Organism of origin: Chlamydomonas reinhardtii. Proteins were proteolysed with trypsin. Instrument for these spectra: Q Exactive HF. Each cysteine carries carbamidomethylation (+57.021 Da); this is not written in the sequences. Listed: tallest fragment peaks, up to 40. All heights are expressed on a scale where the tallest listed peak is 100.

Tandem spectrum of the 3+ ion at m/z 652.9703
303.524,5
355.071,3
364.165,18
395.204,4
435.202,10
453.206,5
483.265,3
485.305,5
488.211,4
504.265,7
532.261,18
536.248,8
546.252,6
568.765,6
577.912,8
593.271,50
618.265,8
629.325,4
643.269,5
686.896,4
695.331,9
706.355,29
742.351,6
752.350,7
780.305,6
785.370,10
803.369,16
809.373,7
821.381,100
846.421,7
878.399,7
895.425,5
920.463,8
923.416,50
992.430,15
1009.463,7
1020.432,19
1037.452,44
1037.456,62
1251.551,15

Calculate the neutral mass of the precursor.
It comes to 1955.889 Da, via (m/z − 1.00728) × 3.

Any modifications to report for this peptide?
No, nothing to report.

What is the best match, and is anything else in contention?
TGVHHYGGNNVDLGTACGK
ID confidence: very strong

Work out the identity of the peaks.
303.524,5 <?>
355.071,3 <?>
364.165,18 <y3>
395.204,4 <b4>
435.202,10 <y4>
453.206,5 <b9-H2O^2+>
483.265,3 <?>
485.305,5 <?>
488.211,4 <?>
504.265,7 <a5>
532.261,18 <b5>
536.248,8 <y5>
546.252,6 <?>
568.765,6 <b11^2+>
577.912,8 <?>
593.271,50 <y6>
618.265,8 <?>
629.325,4 <?>
643.269,5 <?>
686.896,4 <?>
695.331,9 <b6>
706.355,29 <y7>
742.351,6 <?>
752.350,7 <b7>
780.305,6 <?>
785.370,10 <?>
803.369,16 <y8-H2O>
809.373,7 <b8>
821.381,100 <y8>
846.421,7 <?>
878.399,7 <?>
895.425,5 <?>
920.463,8 <?>
923.416,50 <b9>
992.430,15 <?>
1009.463,7 <a10>
1020.432,19 <b10-NH3>
1037.452,44 <?>
1037.456,62 <b10>
1251.551,15 <b12>

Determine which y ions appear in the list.
y3, y4, y5, y6, y7 and y8.

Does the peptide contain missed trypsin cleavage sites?
No missed cleavages.

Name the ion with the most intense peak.
The peak at m/z 821.381 belongs to y8, i.e. the last 8 residues (DLGTACGK), charge 1+.

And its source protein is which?
Ribosomal protein eL8/eL30/eS12/Gadd45 domain-containing protein (CHLRE_10g420750v5, A8ICT1), residues 70 to 88.